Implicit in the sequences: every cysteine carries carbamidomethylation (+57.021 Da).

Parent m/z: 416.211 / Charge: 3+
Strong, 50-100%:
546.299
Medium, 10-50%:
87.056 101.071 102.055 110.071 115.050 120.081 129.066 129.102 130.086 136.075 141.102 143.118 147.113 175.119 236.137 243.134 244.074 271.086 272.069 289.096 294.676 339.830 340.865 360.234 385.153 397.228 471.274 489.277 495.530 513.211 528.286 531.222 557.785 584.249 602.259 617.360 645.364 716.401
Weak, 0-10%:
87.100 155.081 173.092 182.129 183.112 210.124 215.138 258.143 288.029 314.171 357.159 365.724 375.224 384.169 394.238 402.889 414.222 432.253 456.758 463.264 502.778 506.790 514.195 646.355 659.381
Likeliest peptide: QCIEAVEK[+114.0429]R (near certain, 99%)
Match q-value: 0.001 | Neutral mass: 1245.611 Da | Residues whose order the peaks leave open: Q1-C2, I3-E4, E7-K8
Ion assignments: 101.071 a1, 102.055 imm E, 175.119 y1, 271.086 b2-18, 272.069 b2-17, 289.096 b2, 314.171 internal IEA, 384.169 b3-18, 385.153 b3-17, 414.222 y6-18^2, 513.211 b4-18, 514.195 b4-17, 528.286 y3-18, 531.222 b4, 546.299 y3, 584.249 b5-18, 602.259 b5, 645.364 y4, 716.401 y5

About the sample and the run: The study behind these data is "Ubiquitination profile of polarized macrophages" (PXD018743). Species of origin: Mus musculus. Sample conditions: material: macrophages; treatment: lipopolysaccharide; extract: K-ε-GG ubiquitin remnant peptide enrichment. Protein cleavage by trypsin. Setup: Q Exactive, HCD.